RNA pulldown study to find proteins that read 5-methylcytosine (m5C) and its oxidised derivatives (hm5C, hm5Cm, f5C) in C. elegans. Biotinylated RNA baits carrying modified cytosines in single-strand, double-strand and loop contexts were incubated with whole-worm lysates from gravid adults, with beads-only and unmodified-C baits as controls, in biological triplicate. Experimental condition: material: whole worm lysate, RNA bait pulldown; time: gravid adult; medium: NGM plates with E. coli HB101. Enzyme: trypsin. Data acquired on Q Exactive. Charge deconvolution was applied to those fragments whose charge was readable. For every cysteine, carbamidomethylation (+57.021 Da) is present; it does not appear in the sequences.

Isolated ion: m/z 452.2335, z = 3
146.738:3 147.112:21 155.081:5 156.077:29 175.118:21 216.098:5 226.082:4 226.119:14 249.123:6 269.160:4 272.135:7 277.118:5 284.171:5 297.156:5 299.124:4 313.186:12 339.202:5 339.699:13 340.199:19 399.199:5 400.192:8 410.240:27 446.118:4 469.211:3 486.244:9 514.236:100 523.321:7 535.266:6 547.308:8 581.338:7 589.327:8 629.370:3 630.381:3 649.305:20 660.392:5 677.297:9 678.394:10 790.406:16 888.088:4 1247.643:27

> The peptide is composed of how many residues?
Length: 12 residues.

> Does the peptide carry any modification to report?
None.

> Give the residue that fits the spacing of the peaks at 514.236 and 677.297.
For a gap of 163.061, the match is tyrosine (Y), with residue mass 163.063.

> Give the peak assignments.
155.081 internal-PG; 156.077 y1; 226.119 internal-PGA; 269.160 y2; 272.135 b2; 313.186 internal-GAIA; 339.202 internal-PGAI; 339.699 y7²⁺; 340.199 y3; 400.192 b3; 410.240 internal-PGAIA; 486.244 a4; 514.236 b4; 523.321 internal-PGAIAI; 581.338 y6; 649.305 a5; 677.297 b5; 678.394 y7

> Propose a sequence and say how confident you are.
- RDQNYPGAIAIH: almost certain, 99%

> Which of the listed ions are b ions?
b2, b3, b4 and b5.

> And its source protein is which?
Protease 1 (P15636, Achromobacter lyticus), residues 342 to 353.